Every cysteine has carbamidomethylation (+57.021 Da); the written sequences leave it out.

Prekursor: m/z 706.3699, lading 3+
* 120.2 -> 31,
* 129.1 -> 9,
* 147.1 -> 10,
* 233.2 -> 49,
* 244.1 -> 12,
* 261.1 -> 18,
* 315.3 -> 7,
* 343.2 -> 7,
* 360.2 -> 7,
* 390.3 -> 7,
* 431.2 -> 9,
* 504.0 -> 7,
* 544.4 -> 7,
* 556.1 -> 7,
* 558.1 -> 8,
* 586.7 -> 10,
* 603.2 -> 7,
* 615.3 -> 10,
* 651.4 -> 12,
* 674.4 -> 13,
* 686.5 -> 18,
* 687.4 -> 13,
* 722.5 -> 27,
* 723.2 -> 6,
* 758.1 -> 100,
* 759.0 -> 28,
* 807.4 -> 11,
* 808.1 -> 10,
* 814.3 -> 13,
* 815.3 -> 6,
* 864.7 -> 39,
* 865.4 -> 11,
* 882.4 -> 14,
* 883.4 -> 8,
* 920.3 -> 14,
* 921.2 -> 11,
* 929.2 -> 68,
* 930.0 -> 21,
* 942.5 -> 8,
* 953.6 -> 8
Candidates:
1. FLENVAAAETEKQAALAQGR (prob. 99%)
Modified residues: none; Calculated mass: 2116.0913 Da; Error: -1.6 ppm; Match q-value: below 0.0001; Protein: FH1/FH2 domain-containing protein 1 (Fhod1, Q6P9Q4); Position in protein: 447-466; Observed mass: 2116.088 Da
Explained peaks:
m/z 360.2: y3 +QGR
m/z 431.2: y4 +A
m/z 544.4: y5 +L
m/z 615.3: y6 +A
m/z 686.5: y7 +A
m/z 814.3: y8 +Q
m/z 942.5: y9 +K
m/z 586.7: y11++ +TE
m/z 651.4: y12++ +E
m/z 722.5: y14++ +AA
m/z 758.1: y15++ +A
m/z 807.4: y16++ +V
m/z 864.7: y17++ +N
m/z 929.2: y18++ +E
m/z 261.1: b2 +FL
m/z 390.3: b3 +E
m/z 504.0: b4 +N
m/z 603.2: b5 +V
m/z 674.4: b6 +A
m/z 343.2: y3-NH3
m/z 233.2: a2
m/z 120.2: Imm-F
m/z 815.3: y8 iso1

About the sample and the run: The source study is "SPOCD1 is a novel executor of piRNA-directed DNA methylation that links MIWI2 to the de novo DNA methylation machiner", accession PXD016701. This one is from Mus musculus. The sample: material: foetal testis; time: embryonic day 16.5; genotype: wild type; treatment: benzonase; extract: anti-HA immunoprecipitation. For digestion, trypsin was used. Peptides were fragmented with HCD and the spectra were recorded on Orbitrap Fusion Lumos. Fragments were measured at unit resolution, so match them within 0.5 m/z.